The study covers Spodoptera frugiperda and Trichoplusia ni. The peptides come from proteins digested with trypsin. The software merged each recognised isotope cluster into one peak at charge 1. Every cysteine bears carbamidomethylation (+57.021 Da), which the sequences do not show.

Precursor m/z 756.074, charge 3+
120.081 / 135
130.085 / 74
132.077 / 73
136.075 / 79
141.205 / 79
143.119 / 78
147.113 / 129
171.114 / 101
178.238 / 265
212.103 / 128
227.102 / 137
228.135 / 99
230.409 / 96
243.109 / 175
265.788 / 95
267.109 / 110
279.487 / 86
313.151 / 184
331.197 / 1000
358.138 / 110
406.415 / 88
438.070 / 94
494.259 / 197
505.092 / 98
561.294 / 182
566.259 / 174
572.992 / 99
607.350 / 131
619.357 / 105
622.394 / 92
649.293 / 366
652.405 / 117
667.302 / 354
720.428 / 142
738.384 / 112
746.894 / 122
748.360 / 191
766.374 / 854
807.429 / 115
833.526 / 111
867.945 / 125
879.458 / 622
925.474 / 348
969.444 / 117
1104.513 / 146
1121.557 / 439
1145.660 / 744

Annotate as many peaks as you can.
147.113 [y1 +K], 331.197 [y3 +PS], 494.259 [y4 +Y], 607.350 [y5 +L], 720.428 [y6 +L], 833.526 [y7 +L], 1145.660 [y10 +PNT], 267.109 [b2 +HE], 566.259 [b5 +GLE], 667.302 [b6 +T], 766.374 [b7 +V], 879.458 [b8 +L], 1121.557 [b10 +NQ], 130.085 [y1-NH3], 649.293 [b6-H2O], 748.360 [b7-H2O], 738.384 [a7], 143.119 [GL-CO internal], 171.114 [GL internal], 212.103 [PN internal], 228.135 [LN internal], 243.109 [NQ internal], 313.151 [PNT internal], 652.405 [PNTLLL internal], 136.075 [imm(Y)]

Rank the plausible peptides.
HEGLETVLNQPNTLLLYPSK
Certainty: very high, 99%
Other candidates: n/a

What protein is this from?
tRNA-uridine aminocarboxypropyltransferase (LOC113503481, A0A7E5WKG6, Trichoplusia ni), residues 90 to 109.

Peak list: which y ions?
y1, y3, y4, y5, y6, y7 and y10.

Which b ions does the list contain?
b2, b5, b6, b7, b8 and b10.